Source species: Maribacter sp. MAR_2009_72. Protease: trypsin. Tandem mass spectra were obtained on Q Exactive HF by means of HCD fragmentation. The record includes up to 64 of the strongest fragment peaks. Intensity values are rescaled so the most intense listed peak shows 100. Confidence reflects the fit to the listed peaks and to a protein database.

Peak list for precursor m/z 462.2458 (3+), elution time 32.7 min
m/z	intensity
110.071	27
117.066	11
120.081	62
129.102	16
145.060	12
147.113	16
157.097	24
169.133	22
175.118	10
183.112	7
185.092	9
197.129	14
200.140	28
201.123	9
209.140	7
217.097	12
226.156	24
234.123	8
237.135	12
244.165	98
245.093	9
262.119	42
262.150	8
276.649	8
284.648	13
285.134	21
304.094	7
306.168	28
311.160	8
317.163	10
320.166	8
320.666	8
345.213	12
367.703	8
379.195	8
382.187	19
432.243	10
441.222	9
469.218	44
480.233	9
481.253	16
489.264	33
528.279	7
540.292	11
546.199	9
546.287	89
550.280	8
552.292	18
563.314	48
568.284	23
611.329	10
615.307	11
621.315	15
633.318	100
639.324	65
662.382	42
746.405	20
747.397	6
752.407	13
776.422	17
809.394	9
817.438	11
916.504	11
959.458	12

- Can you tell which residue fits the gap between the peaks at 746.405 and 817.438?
  Difference 71.033, in line with alanine (A) (residue mass 71.037).

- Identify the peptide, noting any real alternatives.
  SPFHVALSGGSTPK, 99%

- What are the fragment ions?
  - y1, 147.11
- y2, 244.17
- y3, 345.21
- y4, 432.24
- y5, 489.26
- y6, 546.29
- y7, 633.32
- y7 2+, 317.16
- y8, 746.41
- y9, 817.44
- y10, 916.50
- b2, 185.09
- b4, 469.22
- b5, 568.28
- b5 2+, 284.65
- b6, 639.32
- b6 2+, 320.17
- b7, 752.41
- y1-H2O, 129.10
- y2-H2O, 226.16
- y6-H2O, 528.28
- y7-H2O, 615.31
- b5-H2O, 550.28
- b6-H2O, 621.32
- b6-H2O 2+, 311.16
- b7-H2O 2+, 367.70
- a2, 157.10
- a4, 441.22
- a5, 540.29
- a6, 611.33
- int SG-CO, 117.07
- int SG, 145.06
- int LS-H2O, 183.11
- int LS, 201.12
- int HV-CO, 209.14
- int HV, 237.14
- int FH, 285.13
- int PFH, 382.19
- int PFHV, 481.25
- int PFHVA, 552.29
- immonium H, 110.07
- immonium F, 120.08

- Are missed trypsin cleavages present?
  Missed sites: 0.